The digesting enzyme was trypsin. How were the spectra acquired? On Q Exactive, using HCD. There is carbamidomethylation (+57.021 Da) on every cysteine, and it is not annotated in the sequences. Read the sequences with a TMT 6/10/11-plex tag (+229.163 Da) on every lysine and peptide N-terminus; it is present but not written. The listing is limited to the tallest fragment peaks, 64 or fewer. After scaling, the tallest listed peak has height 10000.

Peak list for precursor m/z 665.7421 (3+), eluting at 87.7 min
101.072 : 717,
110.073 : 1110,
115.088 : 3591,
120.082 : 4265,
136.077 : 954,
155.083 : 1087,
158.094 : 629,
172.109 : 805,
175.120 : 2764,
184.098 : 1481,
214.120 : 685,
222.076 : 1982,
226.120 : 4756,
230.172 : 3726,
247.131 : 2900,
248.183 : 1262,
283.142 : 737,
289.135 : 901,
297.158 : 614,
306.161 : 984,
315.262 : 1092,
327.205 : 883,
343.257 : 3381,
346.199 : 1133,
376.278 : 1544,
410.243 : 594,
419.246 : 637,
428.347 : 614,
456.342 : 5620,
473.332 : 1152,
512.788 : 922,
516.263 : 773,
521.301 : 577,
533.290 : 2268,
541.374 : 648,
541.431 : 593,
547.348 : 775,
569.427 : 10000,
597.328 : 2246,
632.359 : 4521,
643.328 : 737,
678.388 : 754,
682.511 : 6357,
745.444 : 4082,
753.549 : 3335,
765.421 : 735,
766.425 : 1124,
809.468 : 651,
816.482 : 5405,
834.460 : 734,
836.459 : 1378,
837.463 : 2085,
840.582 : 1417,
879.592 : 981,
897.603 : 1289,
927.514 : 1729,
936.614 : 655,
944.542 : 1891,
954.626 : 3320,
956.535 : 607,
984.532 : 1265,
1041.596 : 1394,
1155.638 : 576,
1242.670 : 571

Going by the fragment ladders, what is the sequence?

A precursor at m/z 665.7421 with charge 3+ means a neutral mass of 1994.204 Da.

y-ion ladder, read starting at the C-terminus, from H2O plus a proton (19.018):
y1 175.120: +156.102 = R
y2 306.161: +131.041 = M
y3 419.246: +113.085 = L/I
y4 533.290: +114.044 = N
y5 632.359: +99.069 = V
y6 745.444: +113.085 = L/I
y7 816.482: +71.038 = A
y8 944.542: +128.060 = Q
y9 1041.596: +97.054 = P
y? 1155.638: +114.042 = tentatively N, or G + G
y? 1242.670: +87.032 = S
Subtract the last y ion from the whole peptide (MH+): 752.54 = a gap, not read here

b ions: N-terminus first, starting mass one proton (1.007):
b1 343.257: +342.250 = L/I with the terminal +229.16
b2 456.342: +113.085 = L/I
b3 569.427: +113.085 = L/I
b4 682.511: +113.084 = L/I
b5 753.549: +71.038 = A
b6 840.582: +87.033 = S
b7 897.603: +57.021 = G
b8 954.626: +57.023 = G

matched_peptide = LIILASGGPQALVNIMR; calculated_mass = 1994.191 Da. The ladders do not distinguish L from I.

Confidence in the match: fairly confident
Peak labels:
imm Q 101.072
GP internal 155.083
y1-NH3 158.094
y1 175.120
VN internal 214.120
PQ internal 226.120
tag ion 230.172
GPQ internal 283.142
y2-NH3 289.135
PQA internal 297.158
y2 306.161
a1 315.262
LVN internal 327.205
b1 343.257
PQAL internal 410.243
y3 419.246
a2 428.347
b2 456.342
y9-NH3^2 512.788
y4-NH3 516.263
y9^2 521.301
y4 533.290
a3 541.431
b3 569.427
y5 632.359
b4 682.511
y6 745.444
b5 753.549
y7 816.482
b6 840.582
b7-H2O 879.592
b7 897.603
y8-NH3 927.514
b8-H2O 936.614
y8 944.542
b8 954.626
y9 1041.596
y11 1155.638
y12 1242.670